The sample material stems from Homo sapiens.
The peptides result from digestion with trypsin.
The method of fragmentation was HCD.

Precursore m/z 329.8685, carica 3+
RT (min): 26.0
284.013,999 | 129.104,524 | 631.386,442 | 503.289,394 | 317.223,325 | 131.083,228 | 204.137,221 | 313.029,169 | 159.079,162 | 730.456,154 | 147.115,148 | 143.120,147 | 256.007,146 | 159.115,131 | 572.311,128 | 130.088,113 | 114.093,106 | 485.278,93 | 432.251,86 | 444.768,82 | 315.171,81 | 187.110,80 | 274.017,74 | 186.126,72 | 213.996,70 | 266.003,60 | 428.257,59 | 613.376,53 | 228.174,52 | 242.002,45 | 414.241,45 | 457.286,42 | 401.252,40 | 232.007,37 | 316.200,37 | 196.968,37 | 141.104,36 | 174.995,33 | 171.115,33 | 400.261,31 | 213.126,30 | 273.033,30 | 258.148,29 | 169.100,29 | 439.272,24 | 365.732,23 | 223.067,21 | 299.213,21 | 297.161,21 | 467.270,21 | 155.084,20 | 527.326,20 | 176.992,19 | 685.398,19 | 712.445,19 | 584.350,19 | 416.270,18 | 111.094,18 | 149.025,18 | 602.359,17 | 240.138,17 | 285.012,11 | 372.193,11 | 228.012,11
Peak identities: 147.115 -> y1 +K | 204.137 -> y2 +G | 317.223 -> y3 +L | 159.115 -> y3^2 | 432.251 -> y4 +D | 503.289 -> y5 +A | 631.386 -> y6 +K | 316.200 -> y6^2 | 730.456 -> y7 +V | 365.732 -> y7^2 | 401.252 -> y8^2 +A | 444.768 -> y9^2 +S | 187.110 -> b2 +VS | 258.148 -> b3 +A | 129.104 -> y1-H2O | 130.088 -> y1-NH3 | 186.126 -> y2-H2O | 299.213 -> y3-H2O | 414.241 -> y4-H2O | 485.278 -> y5-H2O | 613.376 -> y6-H2O | 712.445 -> y7-H2O | 169.100 -> b2-H2O | 240.138 -> b3-H2O | 131.083 -> internal-SA-CO | 143.120 -> internal-AV-CO | 159.079 -> internal-SA | 171.115 -> internal-AV | 228.174 -> internal-VK | 315.171 -> internal-KAD | 428.257 -> internal-KADL
Interpretation: VSAVKADLGK [confident]
PTMs: none | Molecular formula: C43H78N12O14 | Bonds covered: 9 of 9 | Precursor neutral mass: 986.584 Da | Residues whose order the peaks leave open: none